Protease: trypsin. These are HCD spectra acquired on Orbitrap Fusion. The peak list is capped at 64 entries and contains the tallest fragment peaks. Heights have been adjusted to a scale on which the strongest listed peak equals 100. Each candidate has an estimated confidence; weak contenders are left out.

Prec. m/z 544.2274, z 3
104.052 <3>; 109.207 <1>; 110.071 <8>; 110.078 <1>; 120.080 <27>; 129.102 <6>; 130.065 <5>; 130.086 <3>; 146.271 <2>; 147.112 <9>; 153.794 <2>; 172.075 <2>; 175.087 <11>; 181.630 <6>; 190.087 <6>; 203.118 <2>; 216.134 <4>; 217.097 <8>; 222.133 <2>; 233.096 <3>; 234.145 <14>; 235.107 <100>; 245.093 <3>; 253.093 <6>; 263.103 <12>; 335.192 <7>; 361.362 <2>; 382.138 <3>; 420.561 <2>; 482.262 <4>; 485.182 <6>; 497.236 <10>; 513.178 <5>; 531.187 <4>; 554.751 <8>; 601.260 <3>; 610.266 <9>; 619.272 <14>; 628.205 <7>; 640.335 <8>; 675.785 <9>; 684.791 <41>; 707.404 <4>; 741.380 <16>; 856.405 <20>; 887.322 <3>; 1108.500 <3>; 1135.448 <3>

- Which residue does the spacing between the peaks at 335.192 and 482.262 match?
  Spacing 147.070 -> phenylalanine (F), residue mass 147.068.

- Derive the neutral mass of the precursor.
  1629.660 Da, from (m/z − 1.00728) × 3.

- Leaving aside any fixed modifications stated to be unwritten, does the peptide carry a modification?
  Yes, it bears deamidation on N7.

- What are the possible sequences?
  DFMEDHN[Deamidated]TGTFTSK, probability 0.99

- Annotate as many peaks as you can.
  104.052: Imm-M
110.071: Imm-H
120.080: Imm-F
129.102: y1-H2O
130.086: y1-NH3
147.112: y1
216.134: y2-H2O
234.145: y2
235.107: a2
245.093: b2-H2O
253.093: int(DH)
263.103: b2
335.192: y3
382.138: int(EDH)
482.262: y4
497.236: y9 2+
513.178: int(MEDH)
554.751: y10 2+
610.266: y11-H2O 2+
619.272: y11 2+
640.335: y6
675.785: y12-H2O 2+
684.791: y12 2+
741.380: y7
856.405: y8
1108.500: y10

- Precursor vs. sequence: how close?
  Expected m/z 544.2278; deviation -0.8 ppm.